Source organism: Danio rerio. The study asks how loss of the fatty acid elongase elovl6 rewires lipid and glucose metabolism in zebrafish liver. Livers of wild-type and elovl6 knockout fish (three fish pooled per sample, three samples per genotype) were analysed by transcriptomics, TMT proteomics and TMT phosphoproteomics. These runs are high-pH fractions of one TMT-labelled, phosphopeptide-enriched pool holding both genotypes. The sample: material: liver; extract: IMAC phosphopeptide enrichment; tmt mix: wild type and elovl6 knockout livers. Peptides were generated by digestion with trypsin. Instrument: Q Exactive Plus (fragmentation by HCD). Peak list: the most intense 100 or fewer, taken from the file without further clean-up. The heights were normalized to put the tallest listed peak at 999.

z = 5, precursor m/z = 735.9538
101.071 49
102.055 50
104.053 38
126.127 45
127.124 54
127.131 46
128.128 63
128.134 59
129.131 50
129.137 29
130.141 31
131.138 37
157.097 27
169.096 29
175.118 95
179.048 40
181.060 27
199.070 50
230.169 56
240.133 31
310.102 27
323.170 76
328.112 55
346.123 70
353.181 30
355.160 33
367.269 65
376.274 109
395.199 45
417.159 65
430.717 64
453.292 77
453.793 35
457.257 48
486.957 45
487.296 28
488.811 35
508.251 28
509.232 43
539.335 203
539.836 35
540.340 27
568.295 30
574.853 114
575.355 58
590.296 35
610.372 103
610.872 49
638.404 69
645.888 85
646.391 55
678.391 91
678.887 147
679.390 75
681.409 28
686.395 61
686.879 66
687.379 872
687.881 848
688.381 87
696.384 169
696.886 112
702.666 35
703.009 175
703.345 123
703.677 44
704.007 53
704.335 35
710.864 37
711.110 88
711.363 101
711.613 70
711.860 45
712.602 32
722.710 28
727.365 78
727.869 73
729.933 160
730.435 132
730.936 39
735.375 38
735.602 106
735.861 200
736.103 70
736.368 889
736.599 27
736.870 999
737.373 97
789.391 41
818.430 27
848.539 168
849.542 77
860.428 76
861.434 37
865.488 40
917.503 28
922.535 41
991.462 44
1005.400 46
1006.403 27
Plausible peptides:
1. (+42.01)-SSEAETQQPPQPAADAES(+79.97)PSSPAAAATAGDK(+229.16)K(+229.16) (high)
2. (+42.01)-SSEAET(+79.97)QQPPQPAADAESPSSPAAAATAGDK(+229.16)K(+229.16) (very low)
Localization is not certain.
PTMs: acetylation on the N-terminus, phosphorylation on S18, a TMT 6/10/11-plex tag on K31 and a TMT 6/10/11-plex tag on K32 | Mass error: -0.8 ppm | Matched intensity: 26% | Bonds covered: 14 of 31 | Protein match: Y-box-binding protein 1 (ybx1, B5DE31) | Observed mass: 3674.733 Da
Annotation for the leading candidate: 539.335 (y6^2) | 729.933 (y11^2) | 730.435 (y11^2 iso1) | 574.853 (y7^2) | 376.274 (y1) | 610.372 (y8^2) | 645.888 (y9^2) | 453.292 (y4^2) | 323.170 (int QPP) | 860.428 (y22^3) | 346.123 (b3) | 367.269 (y2^2) | 417.159 (b4) | 128.128 (tag reporter) | 128.134 (tag reporter) | 575.355 (y7^2 iso1) | 230.169 (whole tag) | 328.112 (b3-H2O) | 646.391 (y9^2 iso1) | 127.124 (tag reporter) | 102.055 (a1) | 129.131 (tag reporter) | 199.070 (b2-H2O) | 610.872 (y8^2 iso1) | 101.071 (immonium Q) | 127.131 (tag reporter) | 126.127 (tag reporter) | 486.957 (y11^3) | 865.488 (y14^2) | 730.936 (y11^2 iso2) | 131.138 (tag reporter) | 488.811 (y5^2) | 453.793 (y4^2 iso1) | 539.836 (y6^2 iso1) | 355.160 (int PAAD) | 240.133 (int PAA) | 130.141 (tag reporter) | 129.137 (tag reporter) | 681.409 (y10^2) | 487.296 (y11^3 iso1) | 540.340 (y6^2 iso2)